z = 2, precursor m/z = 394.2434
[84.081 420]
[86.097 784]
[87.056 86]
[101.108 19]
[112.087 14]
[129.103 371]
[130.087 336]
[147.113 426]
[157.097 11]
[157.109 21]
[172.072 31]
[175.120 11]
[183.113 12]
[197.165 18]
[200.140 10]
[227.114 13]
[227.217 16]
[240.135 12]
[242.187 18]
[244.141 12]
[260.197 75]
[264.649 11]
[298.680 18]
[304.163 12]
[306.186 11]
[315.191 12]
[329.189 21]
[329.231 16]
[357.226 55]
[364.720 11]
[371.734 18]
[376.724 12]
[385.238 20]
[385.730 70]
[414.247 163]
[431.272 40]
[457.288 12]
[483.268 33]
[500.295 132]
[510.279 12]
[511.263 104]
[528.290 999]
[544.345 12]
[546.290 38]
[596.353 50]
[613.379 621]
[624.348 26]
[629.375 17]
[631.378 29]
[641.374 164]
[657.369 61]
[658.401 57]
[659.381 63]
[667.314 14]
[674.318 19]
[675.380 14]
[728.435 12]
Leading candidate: RSIGNIK - 50%; or RSLGNIK - 50%
The I/L forms fit the peaks equally well.
Precursor neutral mass: 786.472 Da
Peak labels (top candidate): 147.113 y1, 260.197 y2, 544.345 y5, 631.378 y6, 244.141 b2, 357.226 b3, 414.247 b4, 528.290 b5, 264.649 b5^2, 641.374 b6, 129.103 y1-18, 130.087 y1-17, 242.187 y2-18, 227.114 b2-17, 510.279 b5-18, 511.263 b5-17, 624.348 b6-17, 329.231 a3, 500.295 a5, 613.379 a6, 385.238 parent-18^2, 385.730 parent-17^2, 172.072 int GN, 84.081 Imm-K-17, 86.097 Imm-L/I, 87.056 Imm-N, 101.108 Imm-K, 112.087 Imm-R-17

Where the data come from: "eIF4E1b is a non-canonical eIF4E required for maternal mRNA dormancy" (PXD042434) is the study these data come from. The biological material was derived from Danio rerio. Proteolysis: trypsin. Fragmentation = HCD.